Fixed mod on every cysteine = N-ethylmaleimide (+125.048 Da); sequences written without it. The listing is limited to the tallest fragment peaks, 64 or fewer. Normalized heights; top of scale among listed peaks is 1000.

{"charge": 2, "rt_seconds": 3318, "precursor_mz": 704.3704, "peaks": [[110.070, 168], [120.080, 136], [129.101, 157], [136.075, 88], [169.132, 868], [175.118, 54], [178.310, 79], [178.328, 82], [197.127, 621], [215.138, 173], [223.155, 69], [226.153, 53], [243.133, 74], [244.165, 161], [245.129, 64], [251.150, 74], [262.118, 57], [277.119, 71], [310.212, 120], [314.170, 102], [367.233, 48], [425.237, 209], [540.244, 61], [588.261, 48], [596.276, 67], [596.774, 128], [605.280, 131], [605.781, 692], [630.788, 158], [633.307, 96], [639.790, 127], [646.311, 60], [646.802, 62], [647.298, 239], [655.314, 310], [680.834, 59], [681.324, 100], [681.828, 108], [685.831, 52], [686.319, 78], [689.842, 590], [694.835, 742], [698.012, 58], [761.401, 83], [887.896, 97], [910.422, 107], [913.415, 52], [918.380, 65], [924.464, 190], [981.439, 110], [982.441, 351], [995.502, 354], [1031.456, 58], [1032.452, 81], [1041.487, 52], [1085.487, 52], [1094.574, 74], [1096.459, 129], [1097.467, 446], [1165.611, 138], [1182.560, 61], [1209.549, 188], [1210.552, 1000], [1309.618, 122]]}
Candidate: EIAVAYTTLSDPK
Certainty: high
Theoretical neutral mass: 1406.7293 Da
Precursor error: -2.2 ppm
Observed mass: 1406.726 Da
Order not fixed by the main ion series: E1-I2, T7-D11, P12-K13
Assigned peaks: 995.502 (y(9)); 924.464 (y(8)); 215.138 (a(2)); 244.165 (y(2)); 129.101 (y(1)-H2O); 1165.611 (y(11)); 314.170 (b(3)); 136.075 (Y immonium); 761.401 (y(7)); 243.133 (b(2)); 1094.574 (y(10)); 226.153 (y(2)-H2O)

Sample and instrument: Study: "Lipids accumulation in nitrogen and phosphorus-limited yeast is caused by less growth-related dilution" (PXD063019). Organisms in this study: Yarrowia lipolytica and Rhodotorula toruloides. Conditions of this sample: strain: IFO0880; material: cells; method: label-free data-dependent acquisition, Orbitrap Fusion Lumos. enzyme=trypsin. For these spectra the fragmentation method was HCD.